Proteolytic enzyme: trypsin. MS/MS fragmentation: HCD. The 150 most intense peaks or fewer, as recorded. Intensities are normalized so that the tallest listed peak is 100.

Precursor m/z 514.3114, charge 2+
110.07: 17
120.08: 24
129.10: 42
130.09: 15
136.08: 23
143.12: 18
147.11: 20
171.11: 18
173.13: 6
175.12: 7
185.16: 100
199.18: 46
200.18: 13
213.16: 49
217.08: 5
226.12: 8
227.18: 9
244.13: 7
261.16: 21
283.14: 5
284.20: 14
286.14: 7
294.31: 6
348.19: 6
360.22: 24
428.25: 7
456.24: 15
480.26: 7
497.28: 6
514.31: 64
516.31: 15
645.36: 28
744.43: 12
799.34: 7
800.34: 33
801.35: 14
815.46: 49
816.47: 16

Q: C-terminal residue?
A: The residue is lysine (K).

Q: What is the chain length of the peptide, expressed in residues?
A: Residue count: 10.

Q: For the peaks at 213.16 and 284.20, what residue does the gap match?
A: The two peaks differ by 71.04; this matches alanine (A), residue mass 71.04.

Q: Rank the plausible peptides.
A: LVAVEGVVNK
Confidence in the match: confident

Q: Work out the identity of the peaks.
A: y1-H2O+ at 129.10; y1-NH3+ at 130.09; int(VA-CO) at 143.12; y1+ at 147.11; int(VA) at 171.11; a2+ at 185.16; b2+ at 213.16; y2-NH3+ at 244.13; y2+ at 261.16; b3+ at 284.20; int(VEG) at 286.14; y3+ at 360.22; prec++ at 514.31; y5+ at 516.31; y6+ at 645.36; y7+ at 744.43; y8+ at 815.46; y8+ M+1 at 816.47

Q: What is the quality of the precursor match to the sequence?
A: Compared with the calculated m/z (514.3109), the error amounts to +0.9 ppm.